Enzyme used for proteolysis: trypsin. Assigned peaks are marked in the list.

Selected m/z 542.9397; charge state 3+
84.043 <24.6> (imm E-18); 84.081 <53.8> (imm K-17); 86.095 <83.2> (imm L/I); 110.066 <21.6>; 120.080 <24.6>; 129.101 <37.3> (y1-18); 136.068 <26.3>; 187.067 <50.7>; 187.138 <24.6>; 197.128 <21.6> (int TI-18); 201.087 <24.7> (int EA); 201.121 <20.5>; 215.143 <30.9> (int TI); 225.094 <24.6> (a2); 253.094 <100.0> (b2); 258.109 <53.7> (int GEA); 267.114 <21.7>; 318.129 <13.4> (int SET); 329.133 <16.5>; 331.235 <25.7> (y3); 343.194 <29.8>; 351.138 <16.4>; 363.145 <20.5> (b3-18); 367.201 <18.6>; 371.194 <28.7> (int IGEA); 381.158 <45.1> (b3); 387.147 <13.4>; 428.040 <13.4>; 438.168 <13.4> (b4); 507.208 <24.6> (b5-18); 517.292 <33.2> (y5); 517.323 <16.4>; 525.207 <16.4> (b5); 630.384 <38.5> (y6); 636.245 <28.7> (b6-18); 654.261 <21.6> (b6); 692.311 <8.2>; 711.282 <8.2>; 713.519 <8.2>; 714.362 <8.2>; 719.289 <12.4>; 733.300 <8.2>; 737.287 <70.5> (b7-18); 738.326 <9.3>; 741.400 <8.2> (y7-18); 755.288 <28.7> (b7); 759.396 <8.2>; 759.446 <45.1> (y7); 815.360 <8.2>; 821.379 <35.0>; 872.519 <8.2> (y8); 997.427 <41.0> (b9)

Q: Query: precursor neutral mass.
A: Applying (m/z − 1.00728) × 3 yields 1625.797 Da.

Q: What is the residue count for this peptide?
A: Residue count: 15.

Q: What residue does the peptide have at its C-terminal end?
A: Lysine [K].

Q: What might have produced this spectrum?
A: DHQGSETIEIGEAIK 0.99

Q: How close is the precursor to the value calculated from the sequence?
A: Taking 542.9372 as the calculated m/z, the error equals +4.7 ppm.

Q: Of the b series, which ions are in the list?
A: b2, b3, b4, b5, b6, b7 and b9.

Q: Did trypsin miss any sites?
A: None present.